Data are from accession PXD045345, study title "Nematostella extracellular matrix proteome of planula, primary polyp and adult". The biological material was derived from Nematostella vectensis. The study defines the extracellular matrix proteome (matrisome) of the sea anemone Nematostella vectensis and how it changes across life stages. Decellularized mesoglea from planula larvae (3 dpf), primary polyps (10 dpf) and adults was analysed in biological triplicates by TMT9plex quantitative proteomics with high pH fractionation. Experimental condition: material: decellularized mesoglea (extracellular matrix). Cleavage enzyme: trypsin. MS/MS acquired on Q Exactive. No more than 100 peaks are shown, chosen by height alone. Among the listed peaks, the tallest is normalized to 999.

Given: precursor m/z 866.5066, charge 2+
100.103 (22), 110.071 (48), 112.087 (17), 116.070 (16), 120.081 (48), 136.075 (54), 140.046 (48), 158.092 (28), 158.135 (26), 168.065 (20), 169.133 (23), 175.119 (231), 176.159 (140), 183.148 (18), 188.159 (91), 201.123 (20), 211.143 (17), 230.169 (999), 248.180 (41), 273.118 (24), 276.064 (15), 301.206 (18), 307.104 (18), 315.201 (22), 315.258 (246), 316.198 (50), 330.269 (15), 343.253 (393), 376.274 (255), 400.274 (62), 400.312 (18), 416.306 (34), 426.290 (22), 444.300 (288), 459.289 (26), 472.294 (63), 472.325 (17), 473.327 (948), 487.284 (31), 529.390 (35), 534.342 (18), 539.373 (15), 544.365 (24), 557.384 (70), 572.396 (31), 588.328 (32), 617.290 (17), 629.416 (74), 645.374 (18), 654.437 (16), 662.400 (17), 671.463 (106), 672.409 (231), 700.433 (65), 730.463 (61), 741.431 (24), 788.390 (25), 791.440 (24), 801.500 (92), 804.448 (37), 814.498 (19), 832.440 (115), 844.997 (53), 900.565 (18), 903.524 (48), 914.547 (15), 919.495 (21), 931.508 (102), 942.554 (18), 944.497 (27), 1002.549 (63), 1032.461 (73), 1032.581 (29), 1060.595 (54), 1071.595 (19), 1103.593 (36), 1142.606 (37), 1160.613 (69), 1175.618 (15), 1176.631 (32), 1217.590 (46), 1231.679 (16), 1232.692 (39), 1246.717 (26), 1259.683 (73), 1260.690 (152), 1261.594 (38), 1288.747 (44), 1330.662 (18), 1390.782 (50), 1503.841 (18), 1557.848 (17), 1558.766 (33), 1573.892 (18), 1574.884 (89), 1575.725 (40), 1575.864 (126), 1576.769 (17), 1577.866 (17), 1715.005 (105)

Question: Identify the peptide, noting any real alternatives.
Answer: [+229.1629]-LTIDC[+57.0215]VATGVPK[+229.1629] [99%]

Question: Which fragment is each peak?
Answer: 230.17 [tag ion], 276.06 [int DC[+57.0215]], 315.26 [a1], 343.25 [b1], 376.27 [y1], 416.31 [a2], 426.29 [b2-H2O], 444.30 [b2], 473.33 [y2], 529.39 [a3], 539.37 [b3-H2O], 557.38 [b3], 572.40 [y3], 629.42 [y4], 672.41 [b4], 730.46 [y5], 801.50 [y6], 804.45 [a5], 832.44 [b5], 900.57 [y7], 931.51 [b6], 1002.55 [b7], 1060.60 [y8], 1103.59 [b8], 1142.61 [b9-H2O], 1160.61 [b9], 1175.62 [y9], 1231.68 [a10], 1259.68 [b10]